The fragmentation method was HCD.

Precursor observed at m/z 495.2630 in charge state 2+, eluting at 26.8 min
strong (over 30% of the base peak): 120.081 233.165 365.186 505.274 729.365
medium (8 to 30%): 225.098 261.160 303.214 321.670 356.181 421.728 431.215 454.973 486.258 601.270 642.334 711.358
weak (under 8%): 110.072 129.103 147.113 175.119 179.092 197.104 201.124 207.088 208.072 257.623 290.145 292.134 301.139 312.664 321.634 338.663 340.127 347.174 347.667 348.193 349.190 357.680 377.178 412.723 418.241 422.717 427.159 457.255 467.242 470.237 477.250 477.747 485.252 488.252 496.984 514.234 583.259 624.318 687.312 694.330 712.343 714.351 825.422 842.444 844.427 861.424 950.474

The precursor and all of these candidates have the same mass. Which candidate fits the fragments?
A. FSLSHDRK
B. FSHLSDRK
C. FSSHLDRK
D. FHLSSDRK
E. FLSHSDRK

E: FLSHSDRK. Matched b and y ion counts: 9 for A, 8 for B, 6 for C, 8 for D and 14 for E.

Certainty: very strong
Peak annotations: {"729.365": "y6", "233.165": "a2", "365.186": "y6++", "120.081": "imm F", "505.274": "y4", "642.334": "y5", "261.160": "b2", "321.670": "y5++", "421.728": "y7++", "303.214": "y2", "356.181": "y6-H2O++", "225.098": "int SH", "486.258": "p-H2O++", "711.358": "y6-H2O", "110.072": "imm H", "129.103": "y1-H2O", "712.343": "y6-NH3", "312.664": "y5-H2O++", "842.444": "y7", "418.241": "y3", "687.312": "b6", "412.723": "y7-H2O++", "197.104": "int SH-CO", "348.193": "b3", "467.242": "b4-H2O", "457.255": "a4", "485.252": "b4", "427.159": "int SHSD", "201.124": "int LS", "488.252": "y4-NH3", "340.127": "int HSD", "624.318": "y5-H2O", "147.113": "y1", "825.422": "y7-NH3", "207.088": "int SH-H2O"}